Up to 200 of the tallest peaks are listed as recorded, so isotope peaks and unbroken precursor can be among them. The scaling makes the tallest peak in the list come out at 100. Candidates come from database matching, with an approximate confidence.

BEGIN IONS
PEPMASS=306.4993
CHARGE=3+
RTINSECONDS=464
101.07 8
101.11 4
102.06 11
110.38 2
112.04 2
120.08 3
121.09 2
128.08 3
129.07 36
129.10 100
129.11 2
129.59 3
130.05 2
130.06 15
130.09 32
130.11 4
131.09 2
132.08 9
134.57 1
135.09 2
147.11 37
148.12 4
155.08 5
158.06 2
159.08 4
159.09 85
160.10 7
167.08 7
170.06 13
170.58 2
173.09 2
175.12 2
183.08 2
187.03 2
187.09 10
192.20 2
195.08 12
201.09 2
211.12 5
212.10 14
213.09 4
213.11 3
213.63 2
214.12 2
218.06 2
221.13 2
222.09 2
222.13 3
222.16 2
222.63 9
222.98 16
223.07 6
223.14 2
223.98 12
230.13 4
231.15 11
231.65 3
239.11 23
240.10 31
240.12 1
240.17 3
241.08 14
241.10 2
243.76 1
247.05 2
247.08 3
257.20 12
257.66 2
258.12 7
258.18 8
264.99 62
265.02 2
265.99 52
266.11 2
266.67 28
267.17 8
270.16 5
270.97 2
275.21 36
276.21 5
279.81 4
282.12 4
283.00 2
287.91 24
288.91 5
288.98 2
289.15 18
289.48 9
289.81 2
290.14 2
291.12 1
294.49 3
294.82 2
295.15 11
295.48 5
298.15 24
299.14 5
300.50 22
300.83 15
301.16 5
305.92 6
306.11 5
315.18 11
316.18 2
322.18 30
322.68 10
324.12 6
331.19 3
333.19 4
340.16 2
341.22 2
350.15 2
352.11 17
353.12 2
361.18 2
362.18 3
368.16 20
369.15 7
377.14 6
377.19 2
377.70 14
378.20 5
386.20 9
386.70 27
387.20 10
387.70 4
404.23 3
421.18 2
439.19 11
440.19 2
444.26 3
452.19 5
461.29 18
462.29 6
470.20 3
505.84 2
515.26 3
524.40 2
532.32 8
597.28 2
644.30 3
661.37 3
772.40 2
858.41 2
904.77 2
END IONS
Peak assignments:
- 101.07: a1
- 101.11: immonium K
- 102.06: immonium E
- 129.10: y1-H2O
- 129.59: y2-NH3++
- 130.09: y1-NH3
- 131.09: y1-NH3 M+1
- 147.11: y1
- 148.12: y1 M+1
- 159.09: immonium W
- 160.10: immonium W M+1
- 173.09: internal-EA-CO
- 183.08: internal-EA-H2O
- 201.09: internal-EA
- 221.13: y5+++
- 222.63: y3-NH3++
- 223.14: y3-NH3++ M+1
- 230.13: internal-AW-CO
- 231.15: y3++
- 231.65: y3++ M+1
- 239.11: b2-H2O
- 240.10: b2-NH3
- 257.20: y2-H2O
- 258.12: internal-AW
- 258.18: y2-NH3
- 266.67: y4++
- 267.17: y4++ M+1
- 275.21: y2
- 276.21: y2 M+1
- 300.50: prec-H2O+++
- 300.83: prec-H2O+++ M+1
- 301.16: prec-H2O+++ M+2
- 315.18: internal-WK
- 316.18: internal-WK M+1
- 322.18: y5-H2O++
- 322.68: y5-H2O++ M+1
- 331.19: y5++
- 368.16: b3-H2O
- 377.19: b6-H2O++
- 386.20: b6++
- 386.70: y6-NH3++
- 387.20: y6-NH3++ M+1
- 387.70: y6-NH3++ M+2
- 439.19: b4-H2O
- 444.26: y3-NH3
- 461.29: y3
- 462.29: y3 M+1
- 515.26: internal-EAWK
- 532.32: y4
- 661.37: y5
- 772.40: y6-NH3
Call: QQEAWKK (0.99)
Elemental formula: C41H64N12O12 | Theoretical neutral mass: 916.4767 Da | Error: -0.6 ppm | Intensity explained: 54% | Cleavages seen: 5 of 6

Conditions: The sample originates from Salmo salar. Naive Atlantic salmon were challenged with the amoeba Paramoeba perurans, the cause of amoebic gill disease, and gill and serum were sampled from unchallenged controls and at 2, 3, 4, 7, 9, 11 and 14 days post-inoculation (four fish per timepoint). Label-free proteomics compared each timepoint with naive controls to characterise the early host immune response. This deposit holds serum runs only. Digested with trypsin. The measurements used Q Exactive as the mass spectrometer and HCD for fragmentation.